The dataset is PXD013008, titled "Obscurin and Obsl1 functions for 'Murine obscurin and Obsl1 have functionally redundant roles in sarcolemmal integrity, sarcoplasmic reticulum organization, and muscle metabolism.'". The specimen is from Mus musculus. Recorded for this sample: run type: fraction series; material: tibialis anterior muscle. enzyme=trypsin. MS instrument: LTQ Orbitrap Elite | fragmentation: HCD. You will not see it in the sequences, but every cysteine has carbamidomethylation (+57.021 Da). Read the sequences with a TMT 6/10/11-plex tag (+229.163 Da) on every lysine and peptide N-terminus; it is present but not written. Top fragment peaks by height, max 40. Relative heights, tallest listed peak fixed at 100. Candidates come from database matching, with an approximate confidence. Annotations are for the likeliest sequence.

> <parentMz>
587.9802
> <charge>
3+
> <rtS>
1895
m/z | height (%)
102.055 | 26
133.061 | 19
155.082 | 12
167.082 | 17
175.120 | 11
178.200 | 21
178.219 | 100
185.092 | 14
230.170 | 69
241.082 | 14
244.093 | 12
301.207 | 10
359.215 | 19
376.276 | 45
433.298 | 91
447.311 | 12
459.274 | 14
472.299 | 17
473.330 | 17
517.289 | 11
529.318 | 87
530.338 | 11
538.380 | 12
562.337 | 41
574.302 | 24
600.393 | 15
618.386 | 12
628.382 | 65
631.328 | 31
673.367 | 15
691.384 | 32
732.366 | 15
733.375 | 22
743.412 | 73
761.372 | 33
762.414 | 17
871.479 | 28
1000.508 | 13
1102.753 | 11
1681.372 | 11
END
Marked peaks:
immonium E 102.06
tag ion 230.17
internal DQ 244.09
b1 359.22
y1 376.28
y2 433.30
b2 472.30
b3 529.32
y3 562.34
a4 600.39
b4 628.38
y4-H2O 673.37
y4 691.38
b5 743.41
y5 762.41
b6 871.48
b7 1000.51
Best candidate: ELGVDQEAEEGK (99%)
Monoisotopic mass: 1760.9198 Da
Precursor error: -0.6 ppm
Explained intensity: 59%
Bond coverage: 11 of 11
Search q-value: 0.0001
Protein match: Calpain-3 (Capn3, Q64691)
Protein positions: 614-625
Organism: Mus musculus
Order taken from the database: none